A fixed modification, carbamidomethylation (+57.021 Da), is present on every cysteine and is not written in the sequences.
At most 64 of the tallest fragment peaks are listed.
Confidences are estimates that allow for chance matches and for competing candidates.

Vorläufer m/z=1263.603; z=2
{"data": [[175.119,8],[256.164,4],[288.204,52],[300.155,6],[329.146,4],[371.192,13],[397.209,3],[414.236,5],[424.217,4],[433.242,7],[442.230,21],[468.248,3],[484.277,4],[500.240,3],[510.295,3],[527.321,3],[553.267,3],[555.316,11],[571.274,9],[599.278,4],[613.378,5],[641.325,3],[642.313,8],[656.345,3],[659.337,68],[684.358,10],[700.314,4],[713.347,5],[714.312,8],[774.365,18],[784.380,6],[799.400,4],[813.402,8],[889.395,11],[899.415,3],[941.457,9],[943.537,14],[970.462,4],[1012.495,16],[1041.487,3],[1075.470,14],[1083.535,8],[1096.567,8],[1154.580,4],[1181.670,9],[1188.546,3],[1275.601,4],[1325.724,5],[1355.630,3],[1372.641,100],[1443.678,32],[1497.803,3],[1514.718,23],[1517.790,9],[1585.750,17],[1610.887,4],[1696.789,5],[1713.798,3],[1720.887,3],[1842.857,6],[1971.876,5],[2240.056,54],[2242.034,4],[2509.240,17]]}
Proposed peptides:
- ADIAALEEQAAAPSLWDDPESAQK: 0.99
Modifications: none; Formula: C109H168N28O41; Calculated mass: 2525.1922 Da; Matched intensity: 65%; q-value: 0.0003; From protein: Peptide chain release factor 2 (prfB, A0ABY3Z5C9); Location: 42-65; Taxon: Streptomyces rimosus; Precursor neutral mass: 2525.191 Da; Order not shown by the fragments: A1-I3, P19-E20, S21-K24
Assignments: 256.164 -> int(IAA), 300.155 -> b3, 329.146 -> int(EQA), 371.192 -> b4, 414.236 -> a5, 424.217 -> b5-H2O, 433.242 -> y4, 442.230 -> b5, 500.240 -> int(LEEQ), 527.321 -> a6, 555.316 -> b6, 641.325 -> y6-H2O, 642.313 -> y6-NH3, 659.337 -> y6, 684.358 -> b7, 714.312 -> int(PSLWDD), 774.365 -> y7, 784.380 -> y15-H2O 2+, 813.402 -> b8, 889.395 -> y8, 941.457 -> b9, 1012.495 -> b10, 1075.470 -> y9, 1083.535 -> b11, 1154.580 -> b12, 1188.546 -> y10, 1275.601 -> y11, 1372.641 -> y12, 1443.678 -> y13, 1514.718 -> y14, 1585.750 -> y15, 1696.789 -> y16-NH3, 1713.798 -> y16, 1842.857 -> y17, 1971.876 -> y18

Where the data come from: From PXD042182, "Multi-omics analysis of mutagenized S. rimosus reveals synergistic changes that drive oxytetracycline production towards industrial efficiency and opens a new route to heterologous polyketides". Taxon: Streptomyces rimosus subsp. rimosus. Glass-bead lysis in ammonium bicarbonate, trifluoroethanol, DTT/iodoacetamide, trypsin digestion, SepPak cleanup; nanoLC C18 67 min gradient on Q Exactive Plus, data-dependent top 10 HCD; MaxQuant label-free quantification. Sample conditions: material: cells. Enzymatic digestion was performed using trypsin. Multiply charged fragments may be listed at their singly charged m/z, since the data were charge-deconvoluted.